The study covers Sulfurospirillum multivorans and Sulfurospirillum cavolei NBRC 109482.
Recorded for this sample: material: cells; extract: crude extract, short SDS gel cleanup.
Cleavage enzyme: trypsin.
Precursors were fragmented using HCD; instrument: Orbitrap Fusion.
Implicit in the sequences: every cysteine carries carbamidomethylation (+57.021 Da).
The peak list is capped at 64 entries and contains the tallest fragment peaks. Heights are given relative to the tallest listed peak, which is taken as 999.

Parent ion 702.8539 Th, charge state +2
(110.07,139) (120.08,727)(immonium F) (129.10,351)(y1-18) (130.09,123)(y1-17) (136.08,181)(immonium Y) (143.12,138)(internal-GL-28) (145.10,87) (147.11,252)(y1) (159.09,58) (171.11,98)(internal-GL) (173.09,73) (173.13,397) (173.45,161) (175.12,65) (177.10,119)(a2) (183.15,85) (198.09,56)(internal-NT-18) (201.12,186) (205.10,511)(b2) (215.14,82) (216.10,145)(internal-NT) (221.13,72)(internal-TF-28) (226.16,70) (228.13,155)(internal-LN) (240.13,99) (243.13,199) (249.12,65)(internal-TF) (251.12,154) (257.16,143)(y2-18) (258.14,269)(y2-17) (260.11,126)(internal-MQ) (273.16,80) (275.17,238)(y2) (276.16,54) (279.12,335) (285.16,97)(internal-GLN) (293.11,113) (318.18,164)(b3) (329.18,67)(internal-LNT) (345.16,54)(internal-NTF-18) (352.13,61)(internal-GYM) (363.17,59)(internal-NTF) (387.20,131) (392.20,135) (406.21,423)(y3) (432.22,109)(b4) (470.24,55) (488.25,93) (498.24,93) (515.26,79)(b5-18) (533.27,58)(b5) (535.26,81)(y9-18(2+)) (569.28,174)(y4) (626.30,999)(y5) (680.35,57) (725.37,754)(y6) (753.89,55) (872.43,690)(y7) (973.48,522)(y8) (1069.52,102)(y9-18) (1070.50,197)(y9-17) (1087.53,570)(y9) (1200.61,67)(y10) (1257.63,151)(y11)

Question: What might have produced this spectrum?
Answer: FGLNTFVGYMQK (99%)

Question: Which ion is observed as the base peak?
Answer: m/z 626.30 is labelled y5, which refers to the last 5 residues (GYMQK), charge 1+.

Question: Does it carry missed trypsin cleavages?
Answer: Zero.

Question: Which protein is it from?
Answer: Alanine--tRNA ligase (alaS, A0AA86AMV1, Sulfurospirillum multivorans), residues 444 to 455.